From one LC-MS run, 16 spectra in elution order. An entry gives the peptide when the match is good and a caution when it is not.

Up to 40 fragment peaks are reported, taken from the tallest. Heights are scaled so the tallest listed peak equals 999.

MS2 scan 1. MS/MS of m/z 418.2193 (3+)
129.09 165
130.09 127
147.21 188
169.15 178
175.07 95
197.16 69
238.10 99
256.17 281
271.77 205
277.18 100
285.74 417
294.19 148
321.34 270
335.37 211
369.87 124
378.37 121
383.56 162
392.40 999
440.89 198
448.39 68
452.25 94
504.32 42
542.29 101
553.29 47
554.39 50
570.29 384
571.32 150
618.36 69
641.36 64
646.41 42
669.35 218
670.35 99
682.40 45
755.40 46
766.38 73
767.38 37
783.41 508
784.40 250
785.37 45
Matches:
#1 AADVEPSLPEPK 85%
#2 YKKFDEFFK picked at isotope +1 5%
The fragments do not clearly separate these candidates.
Chemical formula: C55H89N13O20
Order taken from the database: A1-L8, E10-P11
Labelled peaks for the first candidate:
y1-H2O: 129.09
y1: 147.21
b8^2: 392.40
b9^2: 440.89
y4-H2O: 452.25
b8: 783.41
b8 isotope: 784.40

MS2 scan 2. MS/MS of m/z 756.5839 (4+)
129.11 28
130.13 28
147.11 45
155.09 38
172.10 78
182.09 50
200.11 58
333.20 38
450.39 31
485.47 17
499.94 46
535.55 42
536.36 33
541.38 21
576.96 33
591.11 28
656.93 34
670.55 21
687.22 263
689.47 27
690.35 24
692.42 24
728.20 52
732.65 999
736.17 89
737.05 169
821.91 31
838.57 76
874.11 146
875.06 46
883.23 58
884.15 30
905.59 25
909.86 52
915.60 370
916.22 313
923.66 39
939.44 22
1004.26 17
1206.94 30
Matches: none found

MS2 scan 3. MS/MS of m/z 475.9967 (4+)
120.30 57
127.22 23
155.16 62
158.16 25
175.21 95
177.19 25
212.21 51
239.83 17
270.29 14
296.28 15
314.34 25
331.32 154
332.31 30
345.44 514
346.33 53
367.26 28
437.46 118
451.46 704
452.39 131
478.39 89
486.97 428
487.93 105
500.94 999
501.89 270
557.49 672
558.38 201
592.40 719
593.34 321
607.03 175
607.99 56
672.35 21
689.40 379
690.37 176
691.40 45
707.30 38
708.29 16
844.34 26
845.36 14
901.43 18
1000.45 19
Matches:
#1 MPGGGASAASGRLLTAAEQR 40%
#2 another sequence or form 60%
Labelled peaks:
y1-NH3: 158.16
y1: 175.21
y8^2: 451.46
b12^2: 500.94
b13^2: 557.49
y11-H2O^2: 592.40
b11: 844.34
b11 isotope: 845.36
y8: 901.43
b12: 1000.45

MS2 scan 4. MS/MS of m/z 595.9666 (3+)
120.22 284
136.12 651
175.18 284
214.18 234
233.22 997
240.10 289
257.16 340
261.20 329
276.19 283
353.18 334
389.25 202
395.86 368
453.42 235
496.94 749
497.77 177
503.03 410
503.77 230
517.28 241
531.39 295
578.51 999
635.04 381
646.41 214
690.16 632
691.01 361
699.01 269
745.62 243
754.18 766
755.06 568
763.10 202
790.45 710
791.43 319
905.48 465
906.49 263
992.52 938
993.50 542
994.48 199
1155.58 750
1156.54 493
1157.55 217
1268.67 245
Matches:
#1 LFQQIYSDGSDEVKR picked at isotope +1 90%
Chemical formula: C78H121N21O27
Order taken from the database: L1-F2, G9-S10, E12-K14
Labelled peaks:
immonium F: 120.22
immonium Y: 136.12
y1: 175.18
a2: 233.22
b2: 261.20
b3: 389.25
y7^2: 395.86
y8^2: 453.42
y9^2: 496.94
b4: 517.28
y4: 531.39
y10^2: 578.51
y11^2: 635.04
y5: 646.41
y12^2: 699.01
y13^2: 763.10
y7: 790.45
y7 isotope: 791.43
y8: 905.48
y8 isotope: 906.49
y9: 992.52
y9 isotope: 993.50
y10: 1155.58
y10 isotope: 1156.54
y11: 1268.67

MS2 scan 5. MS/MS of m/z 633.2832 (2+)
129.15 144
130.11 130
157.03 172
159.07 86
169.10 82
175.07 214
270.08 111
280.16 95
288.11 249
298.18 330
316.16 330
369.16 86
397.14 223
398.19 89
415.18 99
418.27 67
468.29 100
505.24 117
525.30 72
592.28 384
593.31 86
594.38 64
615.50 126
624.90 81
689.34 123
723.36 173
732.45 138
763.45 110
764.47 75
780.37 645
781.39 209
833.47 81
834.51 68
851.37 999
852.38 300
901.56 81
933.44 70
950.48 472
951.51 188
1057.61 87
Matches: no confident match

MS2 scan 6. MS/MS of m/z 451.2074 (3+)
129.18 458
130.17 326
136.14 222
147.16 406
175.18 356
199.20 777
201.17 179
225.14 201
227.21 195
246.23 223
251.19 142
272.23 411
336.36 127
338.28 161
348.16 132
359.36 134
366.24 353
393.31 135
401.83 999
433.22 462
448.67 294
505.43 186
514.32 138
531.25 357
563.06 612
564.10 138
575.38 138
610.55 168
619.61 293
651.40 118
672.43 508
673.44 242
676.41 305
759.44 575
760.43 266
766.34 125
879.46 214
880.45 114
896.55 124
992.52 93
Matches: no peptide assigned

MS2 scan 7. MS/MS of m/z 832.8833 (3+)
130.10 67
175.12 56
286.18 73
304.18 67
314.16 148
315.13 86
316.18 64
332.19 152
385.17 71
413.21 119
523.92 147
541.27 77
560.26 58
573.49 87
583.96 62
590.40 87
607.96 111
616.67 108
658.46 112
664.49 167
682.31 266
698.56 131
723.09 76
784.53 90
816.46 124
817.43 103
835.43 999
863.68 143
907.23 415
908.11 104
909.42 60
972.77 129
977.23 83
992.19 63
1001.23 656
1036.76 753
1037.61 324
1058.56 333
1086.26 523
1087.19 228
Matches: none found

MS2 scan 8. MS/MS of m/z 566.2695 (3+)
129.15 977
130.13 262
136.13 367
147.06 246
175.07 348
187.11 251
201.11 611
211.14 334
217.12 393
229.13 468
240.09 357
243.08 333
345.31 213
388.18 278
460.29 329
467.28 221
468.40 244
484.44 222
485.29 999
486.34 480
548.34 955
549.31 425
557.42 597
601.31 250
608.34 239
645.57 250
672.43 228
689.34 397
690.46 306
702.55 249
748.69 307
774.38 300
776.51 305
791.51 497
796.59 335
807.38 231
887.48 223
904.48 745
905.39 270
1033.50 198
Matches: no peptide assigned

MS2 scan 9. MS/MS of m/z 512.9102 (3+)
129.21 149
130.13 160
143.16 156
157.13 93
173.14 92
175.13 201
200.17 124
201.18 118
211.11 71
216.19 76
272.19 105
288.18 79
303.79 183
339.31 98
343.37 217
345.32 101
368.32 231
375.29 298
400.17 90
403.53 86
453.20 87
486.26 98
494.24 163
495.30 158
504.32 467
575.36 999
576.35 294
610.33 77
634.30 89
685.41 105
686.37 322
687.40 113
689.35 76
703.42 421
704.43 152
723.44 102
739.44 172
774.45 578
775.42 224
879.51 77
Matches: none found

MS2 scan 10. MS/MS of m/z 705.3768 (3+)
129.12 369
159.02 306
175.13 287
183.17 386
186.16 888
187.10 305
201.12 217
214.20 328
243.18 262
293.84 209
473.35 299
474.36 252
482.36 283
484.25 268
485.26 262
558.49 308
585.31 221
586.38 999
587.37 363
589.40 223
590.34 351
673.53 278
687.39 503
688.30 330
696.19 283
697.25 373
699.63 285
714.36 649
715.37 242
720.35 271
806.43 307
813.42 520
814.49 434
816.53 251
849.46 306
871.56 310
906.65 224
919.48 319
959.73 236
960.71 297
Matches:
#1 WFHRDLSGLDAETLLKGR 90%
Chemical formula: C95H148N28O27
Source protein: Tyrosine-protein phosphatase non-receptor type 6 (PTPN6, P29350)
Location: 4-21
Order taken from the database: W1-G8, L9-A11, L15-G17
Labelled peaks:
immonium W: 159.02
y1: 175.13
y2-H2O: 214.20
y5^2: 293.84
y4: 473.35
y10^2: 558.49
y5: 586.38
y5 isotope: 587.37
y6: 687.39
p-H2O^3: 699.63
b12^2: 714.36
y7: 816.53

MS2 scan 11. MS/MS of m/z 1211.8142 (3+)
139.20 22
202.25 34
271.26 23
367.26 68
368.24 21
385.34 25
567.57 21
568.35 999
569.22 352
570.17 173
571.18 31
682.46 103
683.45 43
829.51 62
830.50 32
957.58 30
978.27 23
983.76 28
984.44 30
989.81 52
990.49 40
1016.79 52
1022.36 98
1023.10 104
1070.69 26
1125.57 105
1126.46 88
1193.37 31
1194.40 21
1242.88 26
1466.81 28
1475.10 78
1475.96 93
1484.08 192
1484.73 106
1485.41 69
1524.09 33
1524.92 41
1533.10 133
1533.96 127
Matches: no reliable match

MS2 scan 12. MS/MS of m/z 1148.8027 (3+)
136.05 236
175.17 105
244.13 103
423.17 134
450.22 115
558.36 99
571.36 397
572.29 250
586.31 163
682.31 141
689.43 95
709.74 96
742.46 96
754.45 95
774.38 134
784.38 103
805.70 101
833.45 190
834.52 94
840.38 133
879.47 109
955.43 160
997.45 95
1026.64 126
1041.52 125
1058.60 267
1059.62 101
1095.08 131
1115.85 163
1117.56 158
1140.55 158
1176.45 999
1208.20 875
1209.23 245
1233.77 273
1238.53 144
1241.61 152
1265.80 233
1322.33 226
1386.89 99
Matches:
#1 SGYDYSELDPEMEM[Oxidation]AYEGQYDAYRDQFR 50%
#2 SGYDYSELDPEM[Oxidation]EMAYEGQYDAYRDQFR 40%
Positional isomers that this scan does not fully resolve.
Source protein: A-kinase anchor protein 8-like (AKAP8L, Q9ULX6)
Location: 142-169
Labelled peaks for the first candidate:
immonium Y: 136.05
y1: 175.17
b4: 423.17
y3: 450.22
a5: 558.36
b5: 586.31
y12^2 or a7: 774.38
b7-H2O: 784.38
y7: 955.43
y17^2: 1095.08
y19^2: 1208.20
y9: 1233.77
b11-H2O: 1238.53
y20^2: 1265.80
y21^2: 1322.33
y22^2: 1386.89

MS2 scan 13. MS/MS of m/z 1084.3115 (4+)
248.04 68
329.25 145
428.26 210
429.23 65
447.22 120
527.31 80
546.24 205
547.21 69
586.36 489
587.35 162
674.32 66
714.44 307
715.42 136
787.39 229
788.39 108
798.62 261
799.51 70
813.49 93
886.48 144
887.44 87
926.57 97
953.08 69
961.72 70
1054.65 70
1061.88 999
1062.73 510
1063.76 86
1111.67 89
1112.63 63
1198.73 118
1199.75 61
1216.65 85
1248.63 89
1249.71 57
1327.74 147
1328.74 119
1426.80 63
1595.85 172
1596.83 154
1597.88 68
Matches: no peptide assigned

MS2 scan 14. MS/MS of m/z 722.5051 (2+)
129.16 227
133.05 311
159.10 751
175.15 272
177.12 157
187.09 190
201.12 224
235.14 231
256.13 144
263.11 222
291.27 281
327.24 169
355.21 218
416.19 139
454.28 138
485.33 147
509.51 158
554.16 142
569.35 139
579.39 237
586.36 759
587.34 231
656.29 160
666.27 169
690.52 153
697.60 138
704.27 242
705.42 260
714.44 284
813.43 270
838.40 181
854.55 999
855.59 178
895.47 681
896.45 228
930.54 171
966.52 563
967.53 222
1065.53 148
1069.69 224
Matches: none found

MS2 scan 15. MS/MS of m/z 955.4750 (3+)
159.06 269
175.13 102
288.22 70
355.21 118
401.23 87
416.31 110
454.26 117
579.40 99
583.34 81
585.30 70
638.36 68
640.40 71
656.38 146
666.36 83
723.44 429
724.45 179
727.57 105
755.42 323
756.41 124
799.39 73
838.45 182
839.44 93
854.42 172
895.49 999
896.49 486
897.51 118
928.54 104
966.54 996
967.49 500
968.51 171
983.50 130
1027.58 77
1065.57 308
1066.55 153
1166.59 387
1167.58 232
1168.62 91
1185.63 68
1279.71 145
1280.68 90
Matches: unassigned

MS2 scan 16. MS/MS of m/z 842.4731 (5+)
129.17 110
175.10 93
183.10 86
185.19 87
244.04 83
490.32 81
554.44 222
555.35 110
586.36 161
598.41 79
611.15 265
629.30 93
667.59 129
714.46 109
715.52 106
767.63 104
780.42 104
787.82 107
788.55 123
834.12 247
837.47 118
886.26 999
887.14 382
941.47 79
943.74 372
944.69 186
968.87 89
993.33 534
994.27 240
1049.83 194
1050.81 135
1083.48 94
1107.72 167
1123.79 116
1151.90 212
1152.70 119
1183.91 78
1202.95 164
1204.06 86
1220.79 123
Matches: unknown

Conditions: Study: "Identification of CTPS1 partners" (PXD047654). The sample under study is from Homo sapiens. The study asks which proteins associate with the CTP synthetase CTPS1. GFP-tagged CTPS1 or GFP alone was stably expressed in CTPS1-knockout HEK293T cells and pulled down with anti-GFP beads for interactor identification by LC-MS/MS, with four independent samples per bait. The sample: strain: HEK293T; material: cells; extract: GFP-Trap immunoprecipitate, on-bead tryptic digest. Proteins were proteolysed with trypsin. Note that the data were acquired on Orbitrap Fusion with HCD fragmentation. MS2 resolution: low (0.5 m/z tolerance).